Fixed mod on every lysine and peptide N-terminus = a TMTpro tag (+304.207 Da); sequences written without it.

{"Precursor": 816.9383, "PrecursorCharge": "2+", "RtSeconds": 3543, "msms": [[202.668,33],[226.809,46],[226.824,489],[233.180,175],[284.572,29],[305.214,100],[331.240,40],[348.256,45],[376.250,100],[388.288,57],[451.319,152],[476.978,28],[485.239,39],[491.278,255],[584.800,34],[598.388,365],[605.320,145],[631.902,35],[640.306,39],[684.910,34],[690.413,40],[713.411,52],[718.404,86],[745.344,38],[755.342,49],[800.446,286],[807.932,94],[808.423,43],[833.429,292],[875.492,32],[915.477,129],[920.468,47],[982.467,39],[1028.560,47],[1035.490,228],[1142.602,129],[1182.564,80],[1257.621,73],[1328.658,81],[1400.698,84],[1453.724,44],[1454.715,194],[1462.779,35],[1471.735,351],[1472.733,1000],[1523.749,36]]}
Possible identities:
1. ADNLDSDFK (0.99)
Molecular formula: C59[13C]14H115N13[15N]4O24; Matched intensity: 48%; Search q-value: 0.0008
Assignments: 451.319 y1, 598.388 y2, 713.411 y3, 800.446 y4, 915.477 y5, 1028.560 y6, 1142.602 y7, 1257.621 y8, 376.250 b1, 491.278 b2, 605.320 b3, 718.404 b4, 833.429 b5, 920.468 b6, 1035.490 b7, 1182.564 b8, 348.256 a1, 690.413 a4, 807.932 parent-H2O^2, 808.423 parent-NH3^2, 305.214 cleaved tag

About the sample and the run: enzyme=trypsin. The peptides were measured on Orbitrap Fusion Lumos.